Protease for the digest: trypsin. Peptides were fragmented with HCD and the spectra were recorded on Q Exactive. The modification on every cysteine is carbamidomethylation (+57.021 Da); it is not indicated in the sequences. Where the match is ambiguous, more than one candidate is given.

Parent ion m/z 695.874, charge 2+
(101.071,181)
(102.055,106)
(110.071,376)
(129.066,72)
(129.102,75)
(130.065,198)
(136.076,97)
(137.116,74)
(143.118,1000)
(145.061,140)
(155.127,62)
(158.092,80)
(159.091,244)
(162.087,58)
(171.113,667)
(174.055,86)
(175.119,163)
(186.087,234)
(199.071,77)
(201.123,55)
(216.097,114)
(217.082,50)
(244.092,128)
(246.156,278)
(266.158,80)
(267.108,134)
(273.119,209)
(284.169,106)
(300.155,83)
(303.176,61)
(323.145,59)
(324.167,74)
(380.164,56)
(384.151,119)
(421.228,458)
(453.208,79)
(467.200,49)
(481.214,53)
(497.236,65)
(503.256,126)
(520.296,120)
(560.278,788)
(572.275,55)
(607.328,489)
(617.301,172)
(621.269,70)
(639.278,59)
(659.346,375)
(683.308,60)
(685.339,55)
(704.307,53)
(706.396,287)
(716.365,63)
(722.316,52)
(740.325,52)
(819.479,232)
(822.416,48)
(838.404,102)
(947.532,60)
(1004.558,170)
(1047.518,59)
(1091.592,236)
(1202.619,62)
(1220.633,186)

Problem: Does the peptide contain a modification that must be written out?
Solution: Yes. Modification list: a heavy SILAC label on K13.

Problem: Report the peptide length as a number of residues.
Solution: 13 amino acid residues.

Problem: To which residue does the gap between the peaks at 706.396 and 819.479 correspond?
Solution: The match is leucine or isoleucine (L/I): gap 113.083, residue mass 113.084.

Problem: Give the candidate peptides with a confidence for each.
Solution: AVESGQLVSVHEK[Label:13C(6)15N(2)]
Certainty: 0.99
Also possible: none in contention

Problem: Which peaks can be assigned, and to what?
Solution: 143.118: a2 | 171.113: b2 | 607.328: y5 | 421.228: y3 | 110.071: imm(H) | 706.396: y6 | 1091.592: y10 | 186.087: internal GQ | 819.479: y7 | 273.119: internal SGQ | 1220.633: y11 | 101.071: imm(Q) | 1004.558: y9 | 145.061: internal SG | 267.108: internal HE | 520.296: y4 | 102.055: imm(E) | 284.169: y2 | 300.155: b3 | 266.158: y2-H2O | 158.092: internal GQ-CO | 453.208: internal SVHE | 199.071: internal ES-H2O | 324.167: internal SVH | 137.116: y1-H2O | 1202.619: y11-H2O | 155.127: y1 | 947.532: y8 | 217.082: internal ES

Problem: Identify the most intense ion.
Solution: m/z 143.118 is due to a2, that is, the first 2 residues (AV), charge 1+, minus CO.

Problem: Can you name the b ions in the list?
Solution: b2 and b3.

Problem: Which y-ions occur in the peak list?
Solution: y1, y2, y3, y4, y5, y6, y7, y8, y9, y10 and y11.